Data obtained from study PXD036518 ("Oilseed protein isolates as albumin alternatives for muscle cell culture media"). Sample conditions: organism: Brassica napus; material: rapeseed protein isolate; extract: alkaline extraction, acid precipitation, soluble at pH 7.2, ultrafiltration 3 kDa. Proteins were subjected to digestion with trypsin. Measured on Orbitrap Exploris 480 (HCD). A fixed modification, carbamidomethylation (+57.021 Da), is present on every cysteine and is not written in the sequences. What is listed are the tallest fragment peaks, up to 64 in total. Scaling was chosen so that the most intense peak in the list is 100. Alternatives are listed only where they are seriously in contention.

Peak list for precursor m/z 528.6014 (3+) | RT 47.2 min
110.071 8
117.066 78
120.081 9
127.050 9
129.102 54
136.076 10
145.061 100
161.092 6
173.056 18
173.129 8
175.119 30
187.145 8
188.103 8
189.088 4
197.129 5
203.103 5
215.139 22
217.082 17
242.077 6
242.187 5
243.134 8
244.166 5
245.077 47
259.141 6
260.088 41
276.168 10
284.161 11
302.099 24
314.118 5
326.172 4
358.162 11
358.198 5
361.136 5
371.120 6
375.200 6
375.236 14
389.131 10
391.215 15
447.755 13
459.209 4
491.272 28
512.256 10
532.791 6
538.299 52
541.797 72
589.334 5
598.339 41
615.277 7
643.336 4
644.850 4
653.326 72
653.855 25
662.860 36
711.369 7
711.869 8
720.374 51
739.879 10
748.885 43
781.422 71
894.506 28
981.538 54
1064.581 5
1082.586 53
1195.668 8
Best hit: SGDELTSLKDYVTR
Certainty: probable
Elemental formula: C67H110N18O26
Monoisotopic mass: 1582.7839 Da
Measured neutral mass: 1582.782 Da
Assigned peaks: y1 (175.119), y2 (276.168), y3 (375.236), y4 (538.299), y5 (653.326), y6 (781.422), y6^2 (391.215), y7 (894.506), y7^2 (447.755), y8 (981.538), y8^2 (491.272), y9 (1082.586), y9^2 (541.797), y10 (1195.668), y10^2 (598.339), y11^2 (662.860), y12^2 (720.374), y13^2 (748.885), b2 (145.061), b3 (260.088), b4 (389.131), y2-NH3 (259.141), y9-H2O (1064.581), y9-H2O^2 (532.791), y10-H2O^2 (589.334), y11-H2O^2 (653.855), y12-H2O^2 (711.369), y13-H2O^2 (739.879), b2-H2O (127.050), b3-H2O (242.077), b4-H2O (371.120), a2 (117.066), a4 (361.136), int. TS-CO (161.092), int. GD (173.056), int. LT-CO (187.145), int. TS (189.088), int. LT-H2O (197.129), int. LT (215.139), int. DE-CO (217.082), int. LK (242.187), int. EL (243.134), int. DE (245.077), int. GDE (302.099), int. DEL (358.162), int. DELT (459.209), imm Y (136.076), y12-H2O^2 isotope (711.869)